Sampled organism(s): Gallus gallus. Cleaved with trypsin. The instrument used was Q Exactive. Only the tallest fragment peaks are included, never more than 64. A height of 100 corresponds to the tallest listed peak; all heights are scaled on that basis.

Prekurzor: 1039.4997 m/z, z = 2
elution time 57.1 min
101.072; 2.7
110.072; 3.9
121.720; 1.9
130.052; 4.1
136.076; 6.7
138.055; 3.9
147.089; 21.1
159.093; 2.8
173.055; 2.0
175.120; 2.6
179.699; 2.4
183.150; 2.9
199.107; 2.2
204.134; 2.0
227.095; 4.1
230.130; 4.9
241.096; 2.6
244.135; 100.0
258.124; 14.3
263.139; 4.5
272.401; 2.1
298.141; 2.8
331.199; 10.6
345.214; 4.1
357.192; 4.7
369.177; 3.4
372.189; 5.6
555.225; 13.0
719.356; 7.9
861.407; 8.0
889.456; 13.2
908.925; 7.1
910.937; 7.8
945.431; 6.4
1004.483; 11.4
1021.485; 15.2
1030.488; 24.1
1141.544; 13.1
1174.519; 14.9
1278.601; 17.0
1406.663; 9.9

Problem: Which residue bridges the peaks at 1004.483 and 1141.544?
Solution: For a gap of 137.061, the match is histidine (H), with residue mass 137.059.

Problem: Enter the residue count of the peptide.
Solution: It has 19 residues.

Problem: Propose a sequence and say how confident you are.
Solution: WAVSEVQHHDGITGTESPK
Reliability: very strong

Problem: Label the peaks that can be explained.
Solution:
| m/z | ion |
|---|---|
| 331.199 | y3 +SPK |
| 719.356 | y7 |
| 889.456 | y9 +GI |
| 1004.483 | y10 +D |
| 1141.544 | y11 +H |
| 1278.601 | y12 +H |
| 1406.663 | y13 +Q |
| 861.407 | y16^2 +SEV |
| 910.937 | y17^2 +V |
| 258.124 | b2 +WA |
| 357.192 | b3 +V |
| 908.925 | b17-H2O^2 |
| 230.130 | a2 |
| 1030.488 | prec-H2O^2 |
| 173.055 | internal DG |
| 101.072 | imm. Q |
| 110.072 | imm. H |
| 159.093 | imm. W |